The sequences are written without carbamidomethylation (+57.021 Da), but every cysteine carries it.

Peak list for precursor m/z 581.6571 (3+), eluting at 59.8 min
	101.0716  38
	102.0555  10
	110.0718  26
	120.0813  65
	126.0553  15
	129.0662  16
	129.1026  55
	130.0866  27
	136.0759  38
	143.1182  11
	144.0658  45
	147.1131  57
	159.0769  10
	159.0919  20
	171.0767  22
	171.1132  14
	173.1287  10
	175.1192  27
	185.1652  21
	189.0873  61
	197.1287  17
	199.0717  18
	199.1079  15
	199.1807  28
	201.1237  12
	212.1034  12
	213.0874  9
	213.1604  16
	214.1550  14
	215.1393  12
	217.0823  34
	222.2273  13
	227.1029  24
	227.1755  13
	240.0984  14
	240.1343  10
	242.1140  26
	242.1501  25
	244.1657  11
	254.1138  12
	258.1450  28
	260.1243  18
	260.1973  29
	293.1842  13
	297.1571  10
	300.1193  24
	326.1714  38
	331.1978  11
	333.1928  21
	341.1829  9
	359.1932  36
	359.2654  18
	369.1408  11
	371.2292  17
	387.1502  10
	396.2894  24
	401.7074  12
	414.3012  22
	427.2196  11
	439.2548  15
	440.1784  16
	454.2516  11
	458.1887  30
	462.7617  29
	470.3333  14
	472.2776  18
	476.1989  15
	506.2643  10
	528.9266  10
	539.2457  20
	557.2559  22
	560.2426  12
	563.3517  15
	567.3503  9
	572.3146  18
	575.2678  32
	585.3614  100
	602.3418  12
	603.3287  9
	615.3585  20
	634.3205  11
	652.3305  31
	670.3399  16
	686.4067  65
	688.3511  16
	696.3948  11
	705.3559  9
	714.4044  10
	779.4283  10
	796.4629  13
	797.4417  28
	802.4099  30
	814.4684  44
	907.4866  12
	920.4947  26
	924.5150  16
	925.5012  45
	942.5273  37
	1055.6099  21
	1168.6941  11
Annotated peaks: y1 = 147.11, y2 = 260.20, y3 = 359.27, y5 = 585.36, y5^2+ = 293.18, y6 = 686.41, y7 = 814.47, y8 = 942.53, y9 = 1055.61, y10 = 1168.69, b2 = 217.08, b5 = 476.20, b6 = 575.27, b7 = 688.35, y1-H2O = 129.10, y1-NH3 = 130.09, y5-H2O = 567.35, y7-H2O = 796.46, y7-NH3 = 797.44, y8-H2O = 924.52, y8-NH3 = 925.50, y8-H2O^2+ = 462.76, b2-H2O = 199.07, b3-H2O = 300.12, b4-H2O = 387.15, b5-H2O = 458.19, b6-H2O = 557.26, b7-H2O = 670.34, a2 = 189.09, internal-SAV-H2O = 240.13, internal-TSA-H2O = 242.11, internal-SAV = 258.15, internal-TSA = 260.12, internal-PEV = 326.17, internal-TSAV = 359.19, internal-SAVL = 371.23, internal-TPEV = 427.22, internal-PEVI = 439.25, immonium Q = 101.07, immonium E = 102.06
Shortlist:
1. DTTSAVLIQQTPEVIK | near certain
Modified residues: none
Calculated monoisotopic mass: 1741.9462 Da
Cleavages seen: 11 of 15
Protein match: Serine/threonine-protein phosphatase 2A regulatory subunit B'' subunit alpha (PPP2R3A, Q06190)
Protein positions: 650-665
Organism: Homo sapiens

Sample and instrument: The specimen is from Homo sapiens. Conditions of this sample: material: kidney tissue; method: LC-MS/MS, Q Exactive HF. The digestion used trypsin. These are HCD spectra.